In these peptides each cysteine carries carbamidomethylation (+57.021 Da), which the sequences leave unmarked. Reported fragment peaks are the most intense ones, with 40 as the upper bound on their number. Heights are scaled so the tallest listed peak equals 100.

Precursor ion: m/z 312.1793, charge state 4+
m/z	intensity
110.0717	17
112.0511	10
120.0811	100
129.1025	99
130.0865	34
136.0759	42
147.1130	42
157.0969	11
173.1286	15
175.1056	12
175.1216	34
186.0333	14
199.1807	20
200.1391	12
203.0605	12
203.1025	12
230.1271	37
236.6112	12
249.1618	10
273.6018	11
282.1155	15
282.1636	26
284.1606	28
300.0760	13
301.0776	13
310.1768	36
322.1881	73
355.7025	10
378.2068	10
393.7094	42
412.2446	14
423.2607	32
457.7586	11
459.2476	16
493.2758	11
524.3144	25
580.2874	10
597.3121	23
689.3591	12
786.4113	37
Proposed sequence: IFAKPEEQRK - 0.99
Modifications: none | Elemental formula: C56H92N16O16 | Precursor error: +0.3 ppm | Explained intensity: 39% | Bond coverage: 6 of 9 | From protein: Nucleolar GTP-binding protein 2 (GNL2, Q13823) | Position in protein: 632-641 | Protein's organism: Homo sapiens | Precursor neutral mass: 1244.688 Da | Order not fixed by the main ion series: E6-R9
Annotation: 120.08 Imm-F, 129.10 y1-H2O, 130.09 y1-NH3, 147.11 y1, 378.21 y9+++, 393.71 y6++, 457.76 y7++, 493.28 y8++, 689.36 y5, 786.41 y6

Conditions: Sample from Homo sapiens. enzyme=trypsin. Run on Q Exactive HF, fragmented with HCD.